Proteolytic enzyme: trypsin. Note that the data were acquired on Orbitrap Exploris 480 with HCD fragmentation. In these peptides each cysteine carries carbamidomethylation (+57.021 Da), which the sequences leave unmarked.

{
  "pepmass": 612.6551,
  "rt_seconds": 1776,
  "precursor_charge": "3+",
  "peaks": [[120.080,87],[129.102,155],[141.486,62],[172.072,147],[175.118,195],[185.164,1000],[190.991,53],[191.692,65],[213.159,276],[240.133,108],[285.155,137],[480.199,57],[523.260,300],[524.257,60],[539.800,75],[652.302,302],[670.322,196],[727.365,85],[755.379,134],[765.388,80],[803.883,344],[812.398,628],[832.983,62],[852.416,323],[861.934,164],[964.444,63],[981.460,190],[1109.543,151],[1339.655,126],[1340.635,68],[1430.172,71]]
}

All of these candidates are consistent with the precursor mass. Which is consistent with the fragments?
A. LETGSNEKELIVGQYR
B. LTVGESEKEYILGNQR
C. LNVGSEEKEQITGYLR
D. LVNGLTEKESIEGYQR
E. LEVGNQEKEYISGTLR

D (LVNGLTEKESIEGYQR).

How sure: very strong
Explained peaks:
185.164  a(2)
812.398  y(14)²⁺
803.883  y(14)-NH3²⁺
852.416  y(7)
652.302  y(5)
523.260  y(4)
213.159  b(2)
670.322  y(11)²⁺
175.118  y(1)
981.460  y(8)
861.934  y(15)²⁺
1109.543  y(9)
172.072  internal NG
285.155  internal NGL
755.379  y(13)²⁺
1339.655  y(11)
765.388  y(6)